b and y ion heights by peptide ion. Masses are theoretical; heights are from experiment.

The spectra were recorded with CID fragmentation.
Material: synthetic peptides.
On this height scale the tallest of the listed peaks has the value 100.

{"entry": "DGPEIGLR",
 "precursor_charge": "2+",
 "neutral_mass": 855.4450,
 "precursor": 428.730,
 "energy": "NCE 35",
 "mass_to_charge": [173.056, 175.119, 270.108, 288.203, 342.706, 345.224, 371.216, 399.151, 458.309, 512.235, 569.257, 587.351, 682.341, 684.404],
 "abundance": [1, 7, 2, 6, 90, 100, 11, 10, 24, 33, 3, 5, 5, 4],
 "ion": ["b2", "y1", "b3", "y2", "y6²⁺", "y3", "y7²⁺", "b4", "y4", "b5", "b6", "y5", "b7", "y6"]}

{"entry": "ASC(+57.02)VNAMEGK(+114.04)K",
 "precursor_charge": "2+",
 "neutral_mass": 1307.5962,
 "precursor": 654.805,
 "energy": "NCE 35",
 "mass_to_charge": [319.107, 353.681, 389.251, 418.175, 446.272, 495.755, 532.218, 575.315, 581.753, 603.255, 619.287, 706.355, 734.296, 777.392, 863.339, 891.435, 920.360, 990.504, 1150.534, 1162.498],
 "abundance": [12, 7, 7, 9, 42, 2, 9, 93, 3, 14, 22, 55, 7, 42, 8, 100, 2, 31, 4, 20],
 "ion": ["b3", "y5²⁺", "y2", "b4", "y3", "y8²⁺", "b5", "y4", "b10²⁺", "b6", "y10²⁺", "y5", "b7", "y6", "b8", "y7", "b9", "y8", "y9", "b10"]}

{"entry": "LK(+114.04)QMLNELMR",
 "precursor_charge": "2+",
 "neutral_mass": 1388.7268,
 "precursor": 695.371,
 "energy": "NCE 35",
 "mass_to_charge": [306.159, 356.229, 419.243, 484.288, 486.253, 517.760, 548.286, 608.315, 615.328, 638.829, 662.329, 728.412, 775.413, 842.455, 906.454, 971.498, 1034.512, 1084.582, 1215.622],
 "abundance": [10, 19, 12, 17, 2, 2, 17, 2, 14, 53, 42, 15, 28, 6, 39, 6, 100, 7, 12],
 "ion": ["y2", "b2", "y3", "b3", "b7²⁺", "y8²⁺", "y4", "b9²⁺", "b4", "y9²⁺", "y5", "b5", "y6", "b6", "y7", "b7", "y8", "b8", "b9"]}

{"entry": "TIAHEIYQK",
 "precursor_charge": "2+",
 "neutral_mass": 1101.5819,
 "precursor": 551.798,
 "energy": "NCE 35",
 "mass_to_charge": [215.139, 275.171, 276.163, 286.176, 409.214, 423.235, 438.235, 444.732, 478.745, 501.274, 665.362, 680.361, 817.420, 828.425, 888.457, 956.484],
 "abundance": [10, 6, 1, 3, 25, 9, 14, 100, 8, 10, 11, 24, 21, 9, 48, 14],
 "ion": ["b2", "y2", "y4²⁺", "b3", "y6²⁺", "b4", "y3", "y7²⁺", "b8²⁺", "y8²⁺", "b6", "y5", "y6", "b7", "y7", "b8"]}

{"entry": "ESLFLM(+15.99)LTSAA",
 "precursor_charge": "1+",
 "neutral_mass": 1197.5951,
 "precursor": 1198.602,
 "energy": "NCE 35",
 "mass_to_charge": [590.318, 609.291, 722.375, 737.354, 850.438, 869.444, 951.486, 982.528, 1038.518, 1069.560, 1109.555],
 "abundance": [11, 8, 6, 9, 23, 12, 23, 5, 25, 5, 100],
 "ion": ["b5", "y6", "y7", "b6", "b7", "y8", "b8", "y9", "b9", "y10", "b10"]}

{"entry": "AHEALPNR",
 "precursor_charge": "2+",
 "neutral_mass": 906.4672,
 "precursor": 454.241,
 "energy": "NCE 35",
 "mass_to_charge": [175.119, 209.103, 261.637, 289.162, 310.164, 338.146, 367.185, 386.215, 409.183, 418.722, 499.299, 522.267, 570.336, 699.378, 733.363],
 "abundance": [5, 63, 2, 2, 1, 35, 2, 37, 15, 40, 19, 25, 51, 100, 2],
 "ion": ["y1", "b2", "b5²⁺", "y2", "b6²⁺", "b3", "b7²⁺", "y3", "b4", "y7²⁺", "y4", "b5", "y5", "y6", "b7"]}

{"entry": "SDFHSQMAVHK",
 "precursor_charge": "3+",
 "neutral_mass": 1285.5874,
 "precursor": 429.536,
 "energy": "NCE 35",
 "mass_to_charge": [147.113, 203.066, 227.642, 284.172, 287.616, 293.163, 350.135, 351.646, 357.192, 383.240, 400.708, 452.685, 454.277, 469.237, 487.194, 542.771, 570.748, 574.226, 585.318, 600.285, 702.284, 713.376, 800.408, 833.325, 1003.430],
 "abundance": [4, 21, 3, 6, 1, 3, 2, 8, 2, 20, 16, 4, 28, 22, 4, 100, 14, 3, 17, 31, 10, 1, 7, 2, 1],
 "ion": ["y1", "b2", "y4²⁺", "y2", "b5²⁺", "y5²⁺", "b3", "b6²⁺", "y6²⁺", "y3", "y7²⁺", "b8²⁺", "y4", "y8²⁺", "b4", "y9²⁺", "b10²⁺", "b5", "y5", "y10²⁺", "b6", "y6", "y7", "b7", "b9"]}

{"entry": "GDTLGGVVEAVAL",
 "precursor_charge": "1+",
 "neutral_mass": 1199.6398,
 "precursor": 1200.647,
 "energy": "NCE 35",
 "mass_to_charge": [502.287, 600.299, 601.356, 699.367, 814.467, 828.410, 899.447, 927.551, 998.515, 1028.599, 1069.552, 1143.626],
 "abundance": [2, 3, 1, 6, 1, 9, 21, 2, 100, 3, 69, 1],
 "ion": ["y5", "b7", "y6", "b8", "y9", "b9", "b10", "y10", "b11", "y11", "b12", "y12"]}

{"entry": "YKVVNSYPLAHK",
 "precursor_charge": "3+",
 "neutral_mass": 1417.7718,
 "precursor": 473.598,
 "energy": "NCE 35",
 "mass_to_charge": [147.113, 283.176, 284.172, 292.166, 346.192, 355.209, 364.708, 391.234, 408.224, 427.724, 465.246, 490.302, 514.780, 564.314, 565.346, 604.345, 628.362, 636.840, 691.377, 728.409, 815.441, 854.441, 929.484],
 "abundance": [2, 16, 2, 6, 2, 4, 4, 4, 4, 8, 4, 3, 6, 35, 100, 3, 8, 6, 13, 2, 2, 7, 1],
 "ion": ["y1", "y5²⁺", "y2", "b2", "b6²⁺", "y3", "y6²⁺", "b3", "y7²⁺", "b7²⁺", "y8²⁺", "b4", "y9²⁺", "y10²⁺", "y5", "b5", "y11²⁺", "b11²⁺", "b6", "y6", "y7", "b7", "y8"]}

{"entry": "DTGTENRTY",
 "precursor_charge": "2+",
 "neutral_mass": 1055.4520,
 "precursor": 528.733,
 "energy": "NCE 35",
 "mass_to_charge": [182.081, 217.082, 274.103, 283.129, 341.661, 375.151, 387.672, 392.185, 420.696, 438.196, 439.230, 471.220, 504.194, 553.273, 618.237, 682.315, 774.338, 783.363, 840.385, 875.385],
 "abundance": [38, 35, 2, 31, 3, 27, 7, 3, 44, 66, 40, 23, 41, 48, 10, 64, 27, 24, 100, 69],
 "ion": ["y1", "b2", "b3", "y2", "y5²⁺", "b4", "b7²⁺", "y6²⁺", "y7²⁺", "b8²⁺", "y3", "y8²⁺", "b5", "y4", "b6", "y5", "b7", "y6", "y7", "b8"]}

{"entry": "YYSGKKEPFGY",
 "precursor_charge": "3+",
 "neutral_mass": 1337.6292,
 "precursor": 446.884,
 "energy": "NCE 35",
 "mass_to_charge": [182.081, 239.103, 300.145, 327.134, 414.166, 428.714, 434.732, 463.243, 483.224, 506.759, 550.774, 579.285, 588.290],
 "abundance": [8, 3, 5, 7, 1, 12, 3, 2, 4, 100, 3, 9, 34],
 "ion": ["y1", "y2", "b5²⁺", "b2", "b3", "b7²⁺", "y7²⁺", "y8²⁺", "y4", "y9²⁺", "b9²⁺", "b10²⁺", "y10²⁺"]}